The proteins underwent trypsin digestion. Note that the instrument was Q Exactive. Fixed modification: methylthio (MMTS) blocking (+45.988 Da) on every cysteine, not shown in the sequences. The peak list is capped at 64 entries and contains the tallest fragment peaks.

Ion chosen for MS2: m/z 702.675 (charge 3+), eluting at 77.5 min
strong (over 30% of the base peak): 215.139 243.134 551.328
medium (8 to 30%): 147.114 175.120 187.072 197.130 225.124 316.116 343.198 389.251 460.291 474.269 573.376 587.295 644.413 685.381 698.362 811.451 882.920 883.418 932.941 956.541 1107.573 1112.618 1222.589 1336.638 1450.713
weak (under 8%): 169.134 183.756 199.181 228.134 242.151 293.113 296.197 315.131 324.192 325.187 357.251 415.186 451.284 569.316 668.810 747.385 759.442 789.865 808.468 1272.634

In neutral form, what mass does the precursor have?
2105.003 Da, which is the difference m/z − 1.00728 multiplied by 3.

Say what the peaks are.
  147.114 y1
  389.251 y4
  460.291 y5
  573.376 y6
  644.413 y7
  759.442 y8
  1107.573 y11
  1222.589 y12
  1336.638 y13
  668.810 y13(2+)
  789.865 y15(2+)
  882.920 y17(2+)
  243.134 b2
  1272.634 y13-CH4SO
  225.124 b2-H2O
  324.192 b3-H2O
  215.139 a2
  187.072 int. GE
  228.134 int. LN
  242.151 int. LAG
  316.116 int. GEE
  415.186 int. VGEE

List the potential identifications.
ELVGEELNDSNM[+15.9949]DALAGGKK
How sure: 99%

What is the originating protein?
Glycogen [starch] synthase isoform 2 (GSY2, P27472), residues 624 to 643.